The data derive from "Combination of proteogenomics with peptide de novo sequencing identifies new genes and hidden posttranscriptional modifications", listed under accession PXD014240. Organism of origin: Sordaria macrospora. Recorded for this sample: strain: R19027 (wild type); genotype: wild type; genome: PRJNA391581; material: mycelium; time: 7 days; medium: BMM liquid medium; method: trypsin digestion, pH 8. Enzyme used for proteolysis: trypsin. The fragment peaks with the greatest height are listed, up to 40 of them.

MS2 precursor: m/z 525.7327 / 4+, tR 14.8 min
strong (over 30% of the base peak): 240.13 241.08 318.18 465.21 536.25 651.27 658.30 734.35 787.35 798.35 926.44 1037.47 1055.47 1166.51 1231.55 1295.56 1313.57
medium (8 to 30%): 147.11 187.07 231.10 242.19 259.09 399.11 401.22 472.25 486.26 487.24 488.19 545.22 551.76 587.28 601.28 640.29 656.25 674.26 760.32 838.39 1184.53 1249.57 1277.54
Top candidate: LKEDDGEEEEKFDAM[Oxidation]GNK - near certain
Modified residues: oxidation on M15; Elemental formula: C86H134N22O37S; Theoretical neutral mass: 2098.9001 Da; Matched intensity: 78%; Backbone bonds with an ion: 13 of 17; Protein match: Elongation factor 3 (SMACR_03040, A0A8S8ZNZ7); Organism: Sordaria macrospora; Measured neutral mass: 2098.902 Da; Order taken from the database: L1-K2, E3-D4, G16-N17
Identified fragments: y1 (147.11); GE internal (187.07); EE-CO internal (231.10); EE-H2O internal (241.08); b2 (242.19); EE internal (259.09); y3 (318.18); y4-CH4SO (401.22); y4 (465.21); y5-CH4SO (472.25); b4 (486.26); y5 (536.25); y6-CH4SO (587.28); b5 (601.28); b6-H2O (640.29); y6 (651.27); b6 (658.30); y7-CH4SO (734.35); b7 (787.35); y7 (798.35); y8 (926.44); y9-H2O (1037.47); y10-H2O (1166.51); y10 (1184.53); y11-CH4SO (1249.57); y11-H2O (1295.56); y11 (1313.57)